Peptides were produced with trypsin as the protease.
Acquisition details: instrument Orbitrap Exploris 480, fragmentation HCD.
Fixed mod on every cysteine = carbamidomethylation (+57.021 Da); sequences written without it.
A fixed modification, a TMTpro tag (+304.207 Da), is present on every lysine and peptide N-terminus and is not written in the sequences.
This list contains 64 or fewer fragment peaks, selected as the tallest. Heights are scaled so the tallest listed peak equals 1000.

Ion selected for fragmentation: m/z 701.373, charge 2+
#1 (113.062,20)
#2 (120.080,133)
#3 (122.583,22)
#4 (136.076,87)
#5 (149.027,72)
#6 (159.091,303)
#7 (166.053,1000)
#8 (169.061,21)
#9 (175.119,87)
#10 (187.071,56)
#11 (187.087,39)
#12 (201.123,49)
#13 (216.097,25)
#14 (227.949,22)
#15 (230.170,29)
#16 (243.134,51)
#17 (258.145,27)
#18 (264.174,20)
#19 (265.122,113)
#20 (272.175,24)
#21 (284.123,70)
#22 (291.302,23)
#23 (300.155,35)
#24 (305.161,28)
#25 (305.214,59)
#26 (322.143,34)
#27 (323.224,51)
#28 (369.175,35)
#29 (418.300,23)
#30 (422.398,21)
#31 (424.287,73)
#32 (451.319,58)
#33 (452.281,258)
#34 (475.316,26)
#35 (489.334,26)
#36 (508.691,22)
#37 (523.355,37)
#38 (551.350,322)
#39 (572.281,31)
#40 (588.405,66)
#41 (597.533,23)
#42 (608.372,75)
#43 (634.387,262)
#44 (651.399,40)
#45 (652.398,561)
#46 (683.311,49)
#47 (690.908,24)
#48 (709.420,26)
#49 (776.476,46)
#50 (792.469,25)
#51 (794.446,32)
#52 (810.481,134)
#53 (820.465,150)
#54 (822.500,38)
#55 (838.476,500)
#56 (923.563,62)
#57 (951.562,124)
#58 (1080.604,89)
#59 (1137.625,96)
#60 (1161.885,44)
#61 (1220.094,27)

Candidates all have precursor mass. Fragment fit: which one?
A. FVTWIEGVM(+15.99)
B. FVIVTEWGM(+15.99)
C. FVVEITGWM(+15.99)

A, namely FVTWIEGVM(+15.99).

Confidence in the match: near certain, 99%
Peak assignments: y1 166.053; b3 652.398; b4 838.476; b2 551.350; imm(W) 159.091; b3-H2O 634.387; b1 452.281; b4-H2O 820.465; a4 810.481; imm(F) 120.080; b5 951.562; y2 265.122; b7 1137.625; b6 1080.604; a1 424.287; a5 923.563; tag ion 305.214; EG internal 187.071; IE internal 243.134; y2-CH4SO 201.123; a2 523.355; IEG internal 300.155; y3 322.143; y3-CH4SO 258.145; EG-H2O internal 169.061